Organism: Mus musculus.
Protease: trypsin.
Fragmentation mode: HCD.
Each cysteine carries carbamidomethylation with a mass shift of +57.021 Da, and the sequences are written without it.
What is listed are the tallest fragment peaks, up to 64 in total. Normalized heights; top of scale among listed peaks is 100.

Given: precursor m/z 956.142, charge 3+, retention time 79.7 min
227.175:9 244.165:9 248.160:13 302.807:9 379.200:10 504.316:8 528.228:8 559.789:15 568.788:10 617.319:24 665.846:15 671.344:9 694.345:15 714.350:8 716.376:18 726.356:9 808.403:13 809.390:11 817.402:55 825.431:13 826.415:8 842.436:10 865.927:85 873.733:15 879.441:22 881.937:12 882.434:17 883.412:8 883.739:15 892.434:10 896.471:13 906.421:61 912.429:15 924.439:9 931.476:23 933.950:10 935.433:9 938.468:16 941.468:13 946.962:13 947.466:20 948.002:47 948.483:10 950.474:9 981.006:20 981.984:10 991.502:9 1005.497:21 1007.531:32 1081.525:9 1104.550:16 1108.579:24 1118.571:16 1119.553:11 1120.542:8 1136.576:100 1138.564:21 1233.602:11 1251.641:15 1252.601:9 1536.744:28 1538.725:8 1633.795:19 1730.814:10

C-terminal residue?
K = lysine.

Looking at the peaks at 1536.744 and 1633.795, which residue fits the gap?
Measured gap 97.051 versus residue mass 97.053: a match to proline (P).

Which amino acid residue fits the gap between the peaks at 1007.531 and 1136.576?
That is a gap of 129.045, so it matches glutamate (E) (residue mass 129.043).

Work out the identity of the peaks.
y2 +TK: 248.160
y3 +M: 379.200
y6 +TVD: 694.345
y8 +PD: 906.421
y9 +V: 1005.497
y14: 1536.744
y15 +P: 1633.795
y15++: 817.402
y16++ +P: 865.927
b6: 716.376
b7 +Y: 879.441
b8 +K: 1007.531
b9 +E: 1136.576
b9++: 568.788
b10++ +P: 617.319
b11++ +P: 665.846
b14++ +PGM: 808.403
b15++ +F: 881.937
b16++ +V: 931.476
b17++ +V: 981.006
b9-H2O: 1118.571
b9-NH3: 1119.553
b9-H2O++: 559.789
a9: 1108.579
precursor-NH3+++: 950.474
internal PDTVD: 528.228
b15++ M+1: 882.434

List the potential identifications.
RDIMSIYKEPPPGMFVVPDTVDMTK
Match confidence: 0.99

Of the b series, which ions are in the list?
b6, b7, b8, b9, b10, b11, b14, b15, b16 and b17.